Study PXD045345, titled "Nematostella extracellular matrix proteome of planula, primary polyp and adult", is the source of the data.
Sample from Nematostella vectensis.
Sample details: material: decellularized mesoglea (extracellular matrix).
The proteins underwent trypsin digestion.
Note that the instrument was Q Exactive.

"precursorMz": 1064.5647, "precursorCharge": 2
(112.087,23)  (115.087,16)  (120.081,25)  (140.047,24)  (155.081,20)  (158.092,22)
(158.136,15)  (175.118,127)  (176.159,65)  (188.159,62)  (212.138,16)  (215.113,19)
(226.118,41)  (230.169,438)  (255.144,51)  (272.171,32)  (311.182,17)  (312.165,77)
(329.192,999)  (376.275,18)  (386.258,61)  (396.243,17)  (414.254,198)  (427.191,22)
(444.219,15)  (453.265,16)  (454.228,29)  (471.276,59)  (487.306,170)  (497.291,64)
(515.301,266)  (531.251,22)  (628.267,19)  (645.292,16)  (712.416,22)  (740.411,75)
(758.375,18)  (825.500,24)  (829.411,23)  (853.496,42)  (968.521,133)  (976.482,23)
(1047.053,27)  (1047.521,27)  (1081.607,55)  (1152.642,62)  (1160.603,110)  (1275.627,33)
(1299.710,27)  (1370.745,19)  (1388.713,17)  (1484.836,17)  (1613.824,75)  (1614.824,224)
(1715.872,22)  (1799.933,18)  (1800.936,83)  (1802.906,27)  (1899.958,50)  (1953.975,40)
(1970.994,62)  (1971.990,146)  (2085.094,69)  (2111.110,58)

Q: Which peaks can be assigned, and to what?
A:
y1: 175.118
y2: 272.171
y3: 329.192
y4: 444.219
y5: 531.251
y6: 645.292
y7: 758.375
y8: 829.411
y9: 976.482
y10: 1047.521
y11: 1160.603
y12: 1275.627
y13: 1388.713
y15: 1613.824
b2: 414.254
b3: 515.301
b5: 740.411
b6: 853.496
b7: 968.521
b8: 1081.607
b9: 1152.642
b10: 1299.710
b11: 1370.745
b15: 1799.933
y1-NH3: 158.092
y2-NH3: 255.144
y3-H2O: 311.182
y3-NH3: 312.165
y4-NH3: 427.191
y6-NH3: 628.267
b2-H2O: 396.243
b3-H2O: 497.291
a2: 386.258
a3: 487.306
a5: 712.416
a6: 825.500
internal GP: 155.081
internal PQ: 226.118
internal PQID: 454.228
imm. R-NH3: 112.087
imm. F: 120.081
intact tag: 230.169

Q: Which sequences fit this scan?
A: [TMT6plex]-PSTPQIDLAFALNSDGPR
Assignment confidence: high, 99%

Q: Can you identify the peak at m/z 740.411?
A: Assignment for m/z 740.411: b5, i.e. the first 5 residues (PSTPQ), charge 1+.

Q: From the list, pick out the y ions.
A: y1, y2, y3, y4, y5, y6, y7, y8, y9, y10, y11, y12, y13 and y15.

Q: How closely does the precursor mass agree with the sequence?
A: Calculated m/z: 1064.5654; error: -0.7 ppm.